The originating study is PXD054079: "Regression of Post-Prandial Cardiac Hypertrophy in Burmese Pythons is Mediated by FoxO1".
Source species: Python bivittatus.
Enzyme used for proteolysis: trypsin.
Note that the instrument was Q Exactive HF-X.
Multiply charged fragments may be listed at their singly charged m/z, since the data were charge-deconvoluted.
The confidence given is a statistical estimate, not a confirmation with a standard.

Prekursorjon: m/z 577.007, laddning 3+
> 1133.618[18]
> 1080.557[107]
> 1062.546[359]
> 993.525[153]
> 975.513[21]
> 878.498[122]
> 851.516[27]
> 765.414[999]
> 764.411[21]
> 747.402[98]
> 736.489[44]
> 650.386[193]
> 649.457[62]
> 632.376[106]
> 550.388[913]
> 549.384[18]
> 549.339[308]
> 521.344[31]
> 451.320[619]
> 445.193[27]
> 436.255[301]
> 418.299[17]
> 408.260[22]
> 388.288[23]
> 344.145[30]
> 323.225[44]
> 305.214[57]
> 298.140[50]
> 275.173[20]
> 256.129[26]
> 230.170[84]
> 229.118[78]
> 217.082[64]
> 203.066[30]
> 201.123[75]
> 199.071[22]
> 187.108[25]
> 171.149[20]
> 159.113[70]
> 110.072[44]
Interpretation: (+304.21)-MITDLDSVVK(+304.21)
Posterior probability: 99%
Mods: a TMTpro tag on the N-terminus and a TMTpro tag on K10 | Calculated monoisotopic mass: 1727.9989 Da | Bonds covered: 9 of 9 | Neutral mass: 1727.999 Da | Order not fixed by the main ion series: none
Explained peaks:
> 1133.618[18] <n/a>
> 1080.557[107] <b7>
> 1062.546[359] <b7-H2O>
> 993.525[153] <b6>
> 975.513[21] <b6-H2O>
> 878.498[122] <b5>
> 851.516[27] <y5>
> 765.414[999] <b4>
> 764.411[21] <n/a>
> 747.402[98] <b4-H2O>
> 736.489[44] <y4>
> 650.386[193] <b3>
> 649.457[62] <y3>
> 632.376[106] <b3-H2O>
> 550.388[913] <y2>
> 549.384[18] <n/a>
> 549.339[308] <b2>
> 521.344[31] <a2>
> 451.320[619] <y1>
> 445.193[27] <internal TDLD>
> 436.255[301] <b1>
> 418.299[17] <n/a>
> 408.260[22] <a1>
> 388.288[23] <n/a>
> 344.145[30] <internal DLD>
> 323.225[44] <n/a>
> 305.214[57] <tag ion>
> 298.140[50] <n/a>
> 275.173[20] <n/a>
> 256.129[26] <n/a>
> 230.170[84] <n/a>
> 229.118[78] <internal DL>
> 217.082[64] <internal TD>
> 203.066[30] <internal DS>
> 201.123[75] <internal DL-CO>
> 199.071[22] <internal TD-H2O>
> 187.108[25] <internal SV>
> 171.149[20] <n/a>
> 159.113[70] <internal SV-CO>
> 110.072[44] <n/a>